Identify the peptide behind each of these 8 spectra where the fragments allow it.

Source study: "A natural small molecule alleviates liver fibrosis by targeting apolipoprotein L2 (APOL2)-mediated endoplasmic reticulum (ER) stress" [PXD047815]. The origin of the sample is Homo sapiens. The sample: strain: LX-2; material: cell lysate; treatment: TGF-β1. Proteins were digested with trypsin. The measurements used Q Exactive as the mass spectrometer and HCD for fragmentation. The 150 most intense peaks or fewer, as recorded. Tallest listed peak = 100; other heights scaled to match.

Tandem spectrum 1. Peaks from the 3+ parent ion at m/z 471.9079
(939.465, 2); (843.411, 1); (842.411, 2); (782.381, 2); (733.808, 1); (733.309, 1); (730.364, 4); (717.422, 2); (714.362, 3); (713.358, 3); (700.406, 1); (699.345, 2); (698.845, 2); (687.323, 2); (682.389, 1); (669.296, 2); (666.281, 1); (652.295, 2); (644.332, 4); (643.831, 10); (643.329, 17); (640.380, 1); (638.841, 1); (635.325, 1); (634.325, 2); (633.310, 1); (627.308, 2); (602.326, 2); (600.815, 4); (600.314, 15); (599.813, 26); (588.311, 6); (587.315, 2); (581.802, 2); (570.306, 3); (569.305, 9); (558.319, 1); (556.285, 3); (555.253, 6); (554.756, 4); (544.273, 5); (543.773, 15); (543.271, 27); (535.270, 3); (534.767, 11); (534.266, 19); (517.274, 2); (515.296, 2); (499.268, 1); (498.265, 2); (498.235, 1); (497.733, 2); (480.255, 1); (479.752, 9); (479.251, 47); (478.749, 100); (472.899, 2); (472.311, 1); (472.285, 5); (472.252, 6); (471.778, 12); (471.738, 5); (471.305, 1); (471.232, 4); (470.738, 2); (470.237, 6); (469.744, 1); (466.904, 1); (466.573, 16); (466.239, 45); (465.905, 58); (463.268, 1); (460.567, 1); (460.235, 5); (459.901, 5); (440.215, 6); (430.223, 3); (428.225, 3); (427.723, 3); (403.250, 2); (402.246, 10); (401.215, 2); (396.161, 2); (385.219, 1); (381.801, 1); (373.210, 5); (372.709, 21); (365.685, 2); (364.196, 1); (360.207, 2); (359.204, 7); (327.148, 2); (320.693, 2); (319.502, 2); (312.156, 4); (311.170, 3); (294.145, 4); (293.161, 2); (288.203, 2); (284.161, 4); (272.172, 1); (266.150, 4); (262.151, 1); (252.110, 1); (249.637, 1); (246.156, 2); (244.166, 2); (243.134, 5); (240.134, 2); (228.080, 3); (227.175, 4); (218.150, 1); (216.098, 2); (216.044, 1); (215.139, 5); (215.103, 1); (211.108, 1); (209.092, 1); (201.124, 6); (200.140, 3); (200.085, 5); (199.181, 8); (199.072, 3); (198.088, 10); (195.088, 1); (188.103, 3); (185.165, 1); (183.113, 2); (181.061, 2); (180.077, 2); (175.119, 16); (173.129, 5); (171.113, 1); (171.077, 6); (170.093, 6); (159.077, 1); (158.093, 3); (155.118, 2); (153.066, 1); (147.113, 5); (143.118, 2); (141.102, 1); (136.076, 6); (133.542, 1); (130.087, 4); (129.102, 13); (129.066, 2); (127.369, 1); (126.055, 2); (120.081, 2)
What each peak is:
175.119	y1 +R
288.203	y2 +I
402.246	y3 +N
517.274	y4 +D
588.311	y5 +A
372.709	y6(2+) +R
430.223	y7(2+) +D
478.749	y8(2+) +P
543.271	y9(2+) +E
599.813	y10(2+) +I
643.329	y11(2+) +S
216.098	b2 +QS
158.093	y1-NH3
385.219	y3-NH3
364.196	y6-NH3(2+)
842.411	y7-NH3
939.465	y8-NH3
469.744	y8-H2O(2+)
470.237	y8-NH3(2+)
534.266	y9-H2O(2+)
634.325	y11-H2O(2+)
198.088	b2-H2O
199.072	b2-NH3
311.170	b3-H2O
312.156	b3-NH3
440.215	b4-H2O
652.295	b6-H2O
497.733	b9-H2O(2+)
554.756	b10-H2O(2+)
188.103	a2
465.905	prec-H2O(3+)
173.129	int(SI-CO)
183.113	int(SI-H2O)
201.124	int(SI)
215.139	int(IE-CO)
243.134	int(IE)
498.235	int(EPDR)
555.253	int(PDRAD)
669.296	int(PDRADN)
373.210	y6(2+) M+1
403.250	y3 M+1
466.239	prec-H2O(3+) M+1
466.573	prec-H2O(3+) M+2
466.904	prec-H2O(3+) M+3
470.738	y8-NH3(2+) M+1
479.251	y8(2+) M+1
479.752	y8(2+) M+2
480.255	y8(2+) M+3
534.767	y9-H2O(2+) M+1
535.270	y9-H2O(2+) M+2
543.773	y9(2+) M+1
544.273	y9(2+) M+2
600.314	y10(2+) M+1
600.815	y10(2+) M+2
643.831	y11(2+) M+1
644.332	y11(2+) M+2
843.411	y7-NH3 M+1
What it could be:
  QSIEPDRADNIR | very high

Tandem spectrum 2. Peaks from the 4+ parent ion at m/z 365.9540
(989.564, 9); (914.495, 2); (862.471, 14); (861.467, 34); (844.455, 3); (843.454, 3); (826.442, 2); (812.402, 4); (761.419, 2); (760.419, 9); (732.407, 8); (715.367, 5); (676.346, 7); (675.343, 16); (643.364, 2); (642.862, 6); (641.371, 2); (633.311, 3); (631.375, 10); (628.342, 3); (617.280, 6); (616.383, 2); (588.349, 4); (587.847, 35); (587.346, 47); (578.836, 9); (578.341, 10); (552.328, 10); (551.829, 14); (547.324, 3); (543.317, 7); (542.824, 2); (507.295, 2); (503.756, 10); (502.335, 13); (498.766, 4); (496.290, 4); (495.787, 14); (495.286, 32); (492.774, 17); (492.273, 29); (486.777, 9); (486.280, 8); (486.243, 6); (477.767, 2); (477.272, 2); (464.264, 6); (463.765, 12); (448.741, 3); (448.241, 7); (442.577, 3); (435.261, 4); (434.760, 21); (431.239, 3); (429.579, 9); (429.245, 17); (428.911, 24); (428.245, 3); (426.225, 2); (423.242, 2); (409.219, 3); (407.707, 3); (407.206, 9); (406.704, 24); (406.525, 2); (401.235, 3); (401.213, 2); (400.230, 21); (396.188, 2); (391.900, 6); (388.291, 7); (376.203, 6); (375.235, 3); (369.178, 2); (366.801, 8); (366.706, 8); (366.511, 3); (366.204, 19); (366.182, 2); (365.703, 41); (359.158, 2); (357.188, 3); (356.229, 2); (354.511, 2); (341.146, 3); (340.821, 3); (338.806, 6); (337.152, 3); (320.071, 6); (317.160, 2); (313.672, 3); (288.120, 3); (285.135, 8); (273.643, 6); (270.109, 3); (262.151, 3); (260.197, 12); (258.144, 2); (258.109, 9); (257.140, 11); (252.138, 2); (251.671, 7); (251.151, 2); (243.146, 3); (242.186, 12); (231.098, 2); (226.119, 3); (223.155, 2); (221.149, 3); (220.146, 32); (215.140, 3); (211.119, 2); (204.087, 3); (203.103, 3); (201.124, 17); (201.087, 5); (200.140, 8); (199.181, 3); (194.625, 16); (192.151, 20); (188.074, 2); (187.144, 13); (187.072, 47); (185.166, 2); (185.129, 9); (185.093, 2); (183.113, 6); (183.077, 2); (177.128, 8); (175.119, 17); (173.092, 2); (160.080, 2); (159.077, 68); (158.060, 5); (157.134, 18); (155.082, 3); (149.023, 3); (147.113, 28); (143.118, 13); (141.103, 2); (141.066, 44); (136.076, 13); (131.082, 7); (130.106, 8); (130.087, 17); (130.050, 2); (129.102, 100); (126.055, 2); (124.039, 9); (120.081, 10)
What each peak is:
147.113	y1 +K
260.197	y2 +I
388.291	y3 +K
502.335	y4 +N
251.671	y4(2+)
631.375	y5 +E
760.419	y6 +E
861.467	y7 +T
431.239	y7(2+)
989.564	y8 +K
495.286	y8(2+)
551.829	y9(2+) +L
587.346	y10(2+) +A
391.900	y10(3+)
159.077	b2 +TG
288.120	b3 +E
359.158	b4 +A
129.102	y1-H2O
130.087	y1-NH3
242.186	y2-H2O
843.454	y7-H2O
486.280	y8-H2O(2+)
486.777	y8-NH3(2+)
542.824	y9-H2O(2+)
543.317	y9-NH3(2+)
578.341	y10-H2O(2+)
642.862	y11-H2O(2+)
141.066	b2-H2O
270.109	b3-H2O
341.146	b4-H2O
131.082	a2
258.109	int(GEA)
356.229	int(NKI)
130.106	y1-H2O M+1
160.080	b2 M+1
495.787	y8(2+) M+1
496.290	y8(2+) M+2
552.328	y9(2+) M+1
587.847	y10(2+) M+1
588.349	y10(2+) M+2
643.364	y11-H2O(2+) M+1
761.419	y6 M+1
844.455	y7-H2O M+1
862.471	y7 M+1
What it could be:
  TGEALKTEENKIK | very high

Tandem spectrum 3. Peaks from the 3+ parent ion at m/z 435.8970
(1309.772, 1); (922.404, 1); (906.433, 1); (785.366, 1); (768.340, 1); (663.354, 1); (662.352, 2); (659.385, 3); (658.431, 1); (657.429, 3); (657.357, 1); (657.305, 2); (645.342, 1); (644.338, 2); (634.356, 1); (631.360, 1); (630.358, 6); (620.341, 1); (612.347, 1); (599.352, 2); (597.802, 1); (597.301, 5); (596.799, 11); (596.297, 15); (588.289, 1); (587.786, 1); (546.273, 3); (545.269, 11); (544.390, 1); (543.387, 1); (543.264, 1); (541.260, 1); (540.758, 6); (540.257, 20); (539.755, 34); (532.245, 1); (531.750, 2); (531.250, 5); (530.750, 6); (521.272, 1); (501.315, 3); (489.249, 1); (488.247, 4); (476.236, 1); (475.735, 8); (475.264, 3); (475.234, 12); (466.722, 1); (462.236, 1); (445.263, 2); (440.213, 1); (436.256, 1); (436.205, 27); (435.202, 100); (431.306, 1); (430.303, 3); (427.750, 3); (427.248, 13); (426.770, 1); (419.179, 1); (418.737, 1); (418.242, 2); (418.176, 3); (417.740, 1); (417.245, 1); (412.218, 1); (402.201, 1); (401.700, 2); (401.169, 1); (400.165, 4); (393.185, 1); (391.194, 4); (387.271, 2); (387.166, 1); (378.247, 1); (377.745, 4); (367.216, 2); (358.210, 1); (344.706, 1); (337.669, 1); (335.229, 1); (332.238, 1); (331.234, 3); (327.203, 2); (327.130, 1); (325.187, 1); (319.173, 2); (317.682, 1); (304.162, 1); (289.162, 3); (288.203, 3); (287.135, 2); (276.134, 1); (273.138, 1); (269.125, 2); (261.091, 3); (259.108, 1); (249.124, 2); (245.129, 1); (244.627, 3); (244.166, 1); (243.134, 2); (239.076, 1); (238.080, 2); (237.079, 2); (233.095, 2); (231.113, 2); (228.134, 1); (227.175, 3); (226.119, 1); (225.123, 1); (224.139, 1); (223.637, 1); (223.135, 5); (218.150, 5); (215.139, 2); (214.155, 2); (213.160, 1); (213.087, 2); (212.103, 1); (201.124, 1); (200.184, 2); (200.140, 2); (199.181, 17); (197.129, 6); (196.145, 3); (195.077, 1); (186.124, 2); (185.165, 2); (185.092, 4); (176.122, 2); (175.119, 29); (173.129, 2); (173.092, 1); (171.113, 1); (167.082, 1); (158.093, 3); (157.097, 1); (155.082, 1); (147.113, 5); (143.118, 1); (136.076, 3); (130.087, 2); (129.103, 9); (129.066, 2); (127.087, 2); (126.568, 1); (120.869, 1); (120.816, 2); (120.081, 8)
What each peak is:
175.119	y1 +R
304.162	y2 +E
391.194	y3 +S
488.247	y4 +P
244.627	y4(2+)
545.269	y5 +G
273.138	y5(2+)
644.338	y6 +V
906.433	y8 +DF
171.113	b2 +LG
662.352	b6
158.093	y1-NH3
287.135	y2-NH3
143.118	a2
244.166	a3
634.356	a6
402.201	int(GTKD)
120.081	immonium F
176.122	y1 M+1
245.129	y4(2+) M+1
489.249	y4 M+1
546.273	y5 M+1
645.342	y6 M+1
663.354	b6 M+1
What it could be:
  LGTKDFVGPSER | very high

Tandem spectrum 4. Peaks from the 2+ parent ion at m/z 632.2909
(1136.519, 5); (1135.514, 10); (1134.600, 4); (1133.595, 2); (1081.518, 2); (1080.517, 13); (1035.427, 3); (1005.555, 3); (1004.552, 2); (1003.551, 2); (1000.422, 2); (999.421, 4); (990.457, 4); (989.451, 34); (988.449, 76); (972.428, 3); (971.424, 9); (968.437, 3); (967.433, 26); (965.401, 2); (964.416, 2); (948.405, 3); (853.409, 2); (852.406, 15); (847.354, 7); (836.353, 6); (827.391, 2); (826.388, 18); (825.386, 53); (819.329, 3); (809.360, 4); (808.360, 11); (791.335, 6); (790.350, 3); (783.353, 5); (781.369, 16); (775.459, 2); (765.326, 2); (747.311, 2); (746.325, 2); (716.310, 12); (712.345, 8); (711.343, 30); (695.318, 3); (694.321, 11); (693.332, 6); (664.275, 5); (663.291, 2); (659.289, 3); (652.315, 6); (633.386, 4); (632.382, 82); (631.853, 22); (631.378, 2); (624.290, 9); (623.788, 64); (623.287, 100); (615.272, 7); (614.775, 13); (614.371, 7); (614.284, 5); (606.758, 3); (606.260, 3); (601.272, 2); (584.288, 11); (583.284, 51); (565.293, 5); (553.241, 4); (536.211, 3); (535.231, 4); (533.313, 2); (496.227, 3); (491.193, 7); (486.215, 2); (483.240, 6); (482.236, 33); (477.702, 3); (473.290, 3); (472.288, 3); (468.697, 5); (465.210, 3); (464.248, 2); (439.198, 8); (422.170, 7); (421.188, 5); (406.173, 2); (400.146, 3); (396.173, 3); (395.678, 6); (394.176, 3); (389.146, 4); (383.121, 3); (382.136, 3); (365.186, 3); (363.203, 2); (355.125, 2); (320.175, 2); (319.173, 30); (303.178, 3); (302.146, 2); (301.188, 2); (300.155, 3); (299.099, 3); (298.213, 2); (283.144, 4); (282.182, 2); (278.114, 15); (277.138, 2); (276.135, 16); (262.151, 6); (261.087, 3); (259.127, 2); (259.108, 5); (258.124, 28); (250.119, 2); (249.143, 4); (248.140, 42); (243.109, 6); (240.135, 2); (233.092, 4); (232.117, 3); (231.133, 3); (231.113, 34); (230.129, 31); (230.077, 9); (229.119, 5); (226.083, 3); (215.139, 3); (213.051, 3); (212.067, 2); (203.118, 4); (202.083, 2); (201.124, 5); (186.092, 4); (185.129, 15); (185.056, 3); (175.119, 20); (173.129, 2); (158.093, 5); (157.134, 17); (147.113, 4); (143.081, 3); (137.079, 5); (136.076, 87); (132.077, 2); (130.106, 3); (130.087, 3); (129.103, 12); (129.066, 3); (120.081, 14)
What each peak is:
175.119	y1 +R
262.151	y2 +S
319.173	y3 +G
482.236	y4 +Y
583.284	y5 +T
711.343	y6 +Q
825.386	y7 +N
988.449	y8 +Y
1135.514	y9 +F
276.135	b2 +QF
439.198	b3 +Y
553.241	b4 +N
158.093	y1-NH3
302.146	y3-NH3
465.210	y4-NH3
693.332	y6-H2O
694.321	y6-NH3
808.360	y7-NH3
971.424	y8-NH3
486.215	y8-NH3(2+)
258.124	b2-H2O
259.108	b2-NH3
421.188	b3-H2O
422.170	b3-NH3
535.231	b4-H2O
536.211	b4-NH3
663.291	b5-H2O
664.275	b5-NH3
765.326	b6-NH3
248.140	a2
623.287	prec-H2O(2+)
243.109	int(NQ)
250.119	int(YN-CO)
278.114	int(YN)
406.173	int(YNQ)
120.081	immonium F
136.076	immonium Y
137.079	immonium Y M+1
249.143	a2 M+1
259.127	b2-H2O M+1
277.138	b2 M+1
320.175	y3 M+1
483.240	y4 M+1
584.288	y5 M+1
623.788	prec-H2O(2+) M+1
624.290	prec-H2O(2+) M+2
712.345	y6 M+1
809.360	y7-NH3 M+1
826.388	y7 M+1
827.391	y7 M+2
972.428	y8-NH3 M+1
989.451	y8 M+1
990.457	y8 M+2
1136.519	y9 M+1
What it could be:
  QFYNQTYGSR | very high

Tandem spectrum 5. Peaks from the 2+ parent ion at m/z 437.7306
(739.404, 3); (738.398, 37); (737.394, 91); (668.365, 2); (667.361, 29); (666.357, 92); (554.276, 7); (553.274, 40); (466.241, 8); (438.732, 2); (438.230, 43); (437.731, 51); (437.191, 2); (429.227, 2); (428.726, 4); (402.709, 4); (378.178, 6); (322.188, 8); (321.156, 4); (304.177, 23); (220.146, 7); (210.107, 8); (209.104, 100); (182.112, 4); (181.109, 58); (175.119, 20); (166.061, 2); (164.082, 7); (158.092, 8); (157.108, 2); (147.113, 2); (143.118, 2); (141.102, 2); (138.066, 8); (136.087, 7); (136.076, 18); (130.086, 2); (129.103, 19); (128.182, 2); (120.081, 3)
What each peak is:
175.119	y1 +R
322.188	y2 +F
666.357	y6
209.104	b2 +AH
553.274	b6
157.108	y1-H2O
158.092	y1-NH3
304.177	y2-H2O
181.109	a2
428.726	prec-H2O(2+)
437.731	prec(2+)
120.081	immonium F
182.112	a2 M+1
210.107	b2 M+1
429.227	prec-H2O(2+) M+1
438.230	prec(2+) M+1
438.732	prec(2+) M+2
554.276	b6 M+1
667.361	y6 M+1
668.365	y6 M+2
What it could be:
  AHGSVTFR | moderate
  HAGSVTFR | very low

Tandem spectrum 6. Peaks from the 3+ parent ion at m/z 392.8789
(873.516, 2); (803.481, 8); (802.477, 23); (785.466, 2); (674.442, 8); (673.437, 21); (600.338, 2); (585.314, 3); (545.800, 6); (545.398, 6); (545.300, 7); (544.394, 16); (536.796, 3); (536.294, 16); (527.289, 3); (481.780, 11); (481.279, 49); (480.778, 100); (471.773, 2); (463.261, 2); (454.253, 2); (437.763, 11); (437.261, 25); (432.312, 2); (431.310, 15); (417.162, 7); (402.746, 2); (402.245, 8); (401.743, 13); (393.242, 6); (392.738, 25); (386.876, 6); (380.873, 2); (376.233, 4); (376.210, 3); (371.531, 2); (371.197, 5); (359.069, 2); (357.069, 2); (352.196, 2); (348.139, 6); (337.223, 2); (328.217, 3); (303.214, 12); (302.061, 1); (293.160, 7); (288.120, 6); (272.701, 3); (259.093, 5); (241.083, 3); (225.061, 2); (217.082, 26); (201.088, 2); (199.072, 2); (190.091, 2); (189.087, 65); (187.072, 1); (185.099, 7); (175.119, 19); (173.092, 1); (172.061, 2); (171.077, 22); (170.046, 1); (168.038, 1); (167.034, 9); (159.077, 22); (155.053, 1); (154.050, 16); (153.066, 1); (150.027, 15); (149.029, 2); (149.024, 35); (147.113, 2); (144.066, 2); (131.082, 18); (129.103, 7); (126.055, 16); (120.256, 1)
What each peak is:
175.119	y1 +R
303.214	y2 +K
431.310	y3 +K
544.394	y4 +L
272.701	y4(2+)
673.437	y5 +E
337.223	y5(2+)
802.477	y6 +E
401.743	y6(2+)
873.516	y7 +A
437.261	y7(2+)
480.778	y8(2+) +S
545.300	y9(2+) +E
217.082	b2 +SE
328.217	y5-H2O(2+)
471.773	y8-H2O(2+)
536.294	y9-H2O(2+)
199.072	b2-H2O
189.087	a2
386.876	prec-H2O(3+)
131.082	int(SA-CO)
159.077	int(SA)
173.092	int(AE-CO)
201.088	int(AE)
241.083	int(EE-H2O)
259.093	int(EE)
288.120	int(ESA)
417.162	int(ESAE)
190.091	a2 M+1
402.245	y6(2+) M+1
402.746	y6(2+) M+2
432.312	y3 M+1
437.763	y7(2+) M+1
481.279	y8(2+) M+1
481.780	y8(2+) M+2
536.796	y9-H2O(2+) M+1
545.398	y4 M+1
545.800	y9(2+) M+1
674.442	y5 M+1
803.481	y6 M+1
What it could be:
  SESAEELKKR | very high

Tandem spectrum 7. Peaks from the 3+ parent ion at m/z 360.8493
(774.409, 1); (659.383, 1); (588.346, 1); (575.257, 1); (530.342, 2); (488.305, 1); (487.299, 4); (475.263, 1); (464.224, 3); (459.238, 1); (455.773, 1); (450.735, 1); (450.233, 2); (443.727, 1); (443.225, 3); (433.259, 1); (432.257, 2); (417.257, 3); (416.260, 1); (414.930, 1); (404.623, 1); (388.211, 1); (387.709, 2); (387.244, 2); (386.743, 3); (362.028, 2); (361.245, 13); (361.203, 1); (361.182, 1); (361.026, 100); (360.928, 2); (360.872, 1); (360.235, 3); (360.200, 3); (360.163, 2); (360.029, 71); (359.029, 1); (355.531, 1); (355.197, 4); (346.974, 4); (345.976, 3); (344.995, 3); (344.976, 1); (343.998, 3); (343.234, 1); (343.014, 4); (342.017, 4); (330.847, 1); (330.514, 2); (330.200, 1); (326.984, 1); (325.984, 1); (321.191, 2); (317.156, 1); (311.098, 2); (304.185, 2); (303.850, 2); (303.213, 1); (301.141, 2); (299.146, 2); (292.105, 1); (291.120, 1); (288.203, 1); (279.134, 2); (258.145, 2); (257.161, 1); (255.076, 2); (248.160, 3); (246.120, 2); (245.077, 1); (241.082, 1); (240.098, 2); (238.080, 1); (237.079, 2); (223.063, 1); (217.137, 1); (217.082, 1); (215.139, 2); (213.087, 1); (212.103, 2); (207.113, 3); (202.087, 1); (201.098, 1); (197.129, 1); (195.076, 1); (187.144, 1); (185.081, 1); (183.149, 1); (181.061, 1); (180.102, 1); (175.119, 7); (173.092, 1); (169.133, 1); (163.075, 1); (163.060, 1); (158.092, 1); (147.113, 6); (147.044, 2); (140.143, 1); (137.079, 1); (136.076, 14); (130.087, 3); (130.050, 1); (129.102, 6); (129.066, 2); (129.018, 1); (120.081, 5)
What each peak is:
175.119	y1 +R
303.213	y2 +K
417.257	y3 +N
530.342	y4 +I
659.383	y5 +E
459.238	y7(2+) +EE
158.092	y1-NH3
257.161	y4-NH3(2+)
321.191	y5-H2O(2+)
450.233	y7-H2O(2+)
136.076	immonium Y
137.079	immonium Y M+1
450.735	y7-H2O(2+) M+1
What it could be:
  YEEEINKR | high

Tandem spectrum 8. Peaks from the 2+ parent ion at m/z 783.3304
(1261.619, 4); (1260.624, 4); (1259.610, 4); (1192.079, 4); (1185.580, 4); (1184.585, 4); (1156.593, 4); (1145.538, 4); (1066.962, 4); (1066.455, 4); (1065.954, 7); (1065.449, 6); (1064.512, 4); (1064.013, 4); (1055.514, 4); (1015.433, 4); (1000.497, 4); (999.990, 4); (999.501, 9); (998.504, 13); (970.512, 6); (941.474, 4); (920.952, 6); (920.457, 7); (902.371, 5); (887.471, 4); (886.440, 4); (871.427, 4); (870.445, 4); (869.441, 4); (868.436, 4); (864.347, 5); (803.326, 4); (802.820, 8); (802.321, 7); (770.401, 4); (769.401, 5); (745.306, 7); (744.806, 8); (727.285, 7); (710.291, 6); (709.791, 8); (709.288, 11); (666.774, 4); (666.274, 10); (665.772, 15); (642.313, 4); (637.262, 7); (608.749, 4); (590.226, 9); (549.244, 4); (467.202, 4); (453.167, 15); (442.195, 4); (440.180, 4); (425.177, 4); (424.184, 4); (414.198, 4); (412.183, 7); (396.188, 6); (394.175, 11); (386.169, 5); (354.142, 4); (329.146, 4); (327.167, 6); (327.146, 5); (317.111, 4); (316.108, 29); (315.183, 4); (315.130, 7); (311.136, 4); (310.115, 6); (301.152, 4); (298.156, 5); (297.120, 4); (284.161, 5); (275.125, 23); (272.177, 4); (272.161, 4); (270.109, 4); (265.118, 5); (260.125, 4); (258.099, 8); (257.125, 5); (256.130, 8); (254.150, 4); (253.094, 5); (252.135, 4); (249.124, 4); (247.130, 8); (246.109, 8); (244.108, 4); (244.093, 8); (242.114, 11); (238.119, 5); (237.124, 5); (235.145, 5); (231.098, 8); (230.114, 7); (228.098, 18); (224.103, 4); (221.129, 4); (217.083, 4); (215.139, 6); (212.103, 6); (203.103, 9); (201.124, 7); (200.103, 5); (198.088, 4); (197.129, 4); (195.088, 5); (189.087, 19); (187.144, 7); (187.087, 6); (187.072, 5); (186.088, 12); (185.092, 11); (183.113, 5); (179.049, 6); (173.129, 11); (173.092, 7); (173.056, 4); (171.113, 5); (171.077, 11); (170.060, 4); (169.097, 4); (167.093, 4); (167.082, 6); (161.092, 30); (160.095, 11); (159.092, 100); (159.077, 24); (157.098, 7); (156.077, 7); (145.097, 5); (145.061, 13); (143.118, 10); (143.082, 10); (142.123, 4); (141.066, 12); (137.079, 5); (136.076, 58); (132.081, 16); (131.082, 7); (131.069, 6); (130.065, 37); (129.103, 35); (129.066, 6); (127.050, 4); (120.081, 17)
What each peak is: none made
What it could be: no peptide assigned